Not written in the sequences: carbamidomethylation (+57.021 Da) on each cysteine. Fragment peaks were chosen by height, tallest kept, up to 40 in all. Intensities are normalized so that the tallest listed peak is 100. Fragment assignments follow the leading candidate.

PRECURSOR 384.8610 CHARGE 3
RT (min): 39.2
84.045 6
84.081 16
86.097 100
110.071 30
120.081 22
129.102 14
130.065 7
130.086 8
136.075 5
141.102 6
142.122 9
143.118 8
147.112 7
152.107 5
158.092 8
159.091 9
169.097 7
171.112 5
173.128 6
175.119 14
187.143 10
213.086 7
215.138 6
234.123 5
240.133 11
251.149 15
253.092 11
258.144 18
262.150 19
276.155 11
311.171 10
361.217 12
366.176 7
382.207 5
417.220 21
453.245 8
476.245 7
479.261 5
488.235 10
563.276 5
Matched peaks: {"84.045": "immonium E-H2O", "84.081": "immonium K-NH3", "86.097": "immonium L/I", "110.071": "immonium H", "129.102": "y1-H2O", "130.086": "y1-NH3", "147.112": "y1", "159.091": "immonium W", "213.086": "int(PD)", "240.133": "b4^2", "251.149": "int(LH)", "253.092": "int(HD)", "258.144": "y2-H2O", "276.155": "y2", "366.176": "int(LHD)", "479.261": "b4", "488.235": "y4"}
Possible sequences:
1. ILHDWPDEK (95%)
Modified residues: none | Elemental formula: C53H77N13O16 | Error: +0.0 ppm | Backbone bonds with an ion: 4 of 8 | Species: Sparus aurata

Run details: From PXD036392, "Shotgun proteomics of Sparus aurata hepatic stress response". Sample species: Sparus aurata. Experimental condition: material: liver; trial: overcrowding; time: 54 days. Digestion enzyme: trypsin. Instrument = Q Exactive.